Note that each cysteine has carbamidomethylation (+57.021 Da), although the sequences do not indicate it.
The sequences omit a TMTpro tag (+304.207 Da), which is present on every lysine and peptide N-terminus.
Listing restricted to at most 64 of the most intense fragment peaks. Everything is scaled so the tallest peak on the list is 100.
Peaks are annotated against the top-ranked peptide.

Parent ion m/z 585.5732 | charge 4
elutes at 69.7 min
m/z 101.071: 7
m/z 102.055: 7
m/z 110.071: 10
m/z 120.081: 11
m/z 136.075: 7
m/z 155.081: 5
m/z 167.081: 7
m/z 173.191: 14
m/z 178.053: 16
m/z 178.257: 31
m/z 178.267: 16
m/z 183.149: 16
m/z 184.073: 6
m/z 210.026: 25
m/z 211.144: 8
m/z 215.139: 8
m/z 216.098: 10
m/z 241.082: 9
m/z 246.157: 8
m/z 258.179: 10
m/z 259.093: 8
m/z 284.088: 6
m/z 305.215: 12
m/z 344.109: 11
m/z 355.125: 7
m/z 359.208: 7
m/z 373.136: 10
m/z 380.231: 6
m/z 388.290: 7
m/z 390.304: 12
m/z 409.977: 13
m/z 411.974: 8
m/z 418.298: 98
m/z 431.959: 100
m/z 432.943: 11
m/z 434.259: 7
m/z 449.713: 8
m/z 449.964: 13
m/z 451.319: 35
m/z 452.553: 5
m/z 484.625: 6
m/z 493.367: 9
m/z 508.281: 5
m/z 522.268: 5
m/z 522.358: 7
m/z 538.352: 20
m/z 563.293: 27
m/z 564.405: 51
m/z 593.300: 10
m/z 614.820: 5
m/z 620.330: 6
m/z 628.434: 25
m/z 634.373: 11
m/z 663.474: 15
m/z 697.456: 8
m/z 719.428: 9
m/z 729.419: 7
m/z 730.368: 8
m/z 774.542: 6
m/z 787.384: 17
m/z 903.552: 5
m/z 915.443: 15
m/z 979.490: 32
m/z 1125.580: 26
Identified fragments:
m/z 246.157: y2
m/z 522.268: y4
m/z 593.300: y5
m/z 730.368: y6
m/z 787.384: y7
m/z 915.443: y8
m/z 1125.580: y10
m/z 563.293: y10^2
m/z 418.298: b1
m/z 628.434: b3
m/z 449.713: y8-NH3^2
m/z 697.456: b4-H2O
m/z 390.304: a1
m/z 101.071: immonium Q
m/z 102.055: immonium E
m/z 110.071: immonium H
m/z 120.081: immonium F
m/z 305.215: intact tag
Matches:
* IPLSQEEIPLQGHAFEAR, probability 99%
Mods: only the fixed ones | Formula: C99[13C]7H168N26[15N]2O31 | Calculated monoisotopic mass: 2338.2606 Da | Precursor error: +1.3 ppm | From protein: Methylcrotonoyl-CoA carboxylase subunit alpha, mitochondrial (Mccc1, Q99MR8) | Protein positions: 364-381 | Protein's organism: Mus musculus | Precursor neutral mass: 2338.264 Da | Stretches of unproven order: P2-L3, S4-I8, P9-L10, F15-E16, A17-R18

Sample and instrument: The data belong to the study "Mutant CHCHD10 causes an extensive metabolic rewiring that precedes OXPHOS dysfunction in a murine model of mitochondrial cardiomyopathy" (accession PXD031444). Derived from Mus musculus. Digest: trypsin. Run on Orbitrap Fusion Lumos, fragmented with HCD.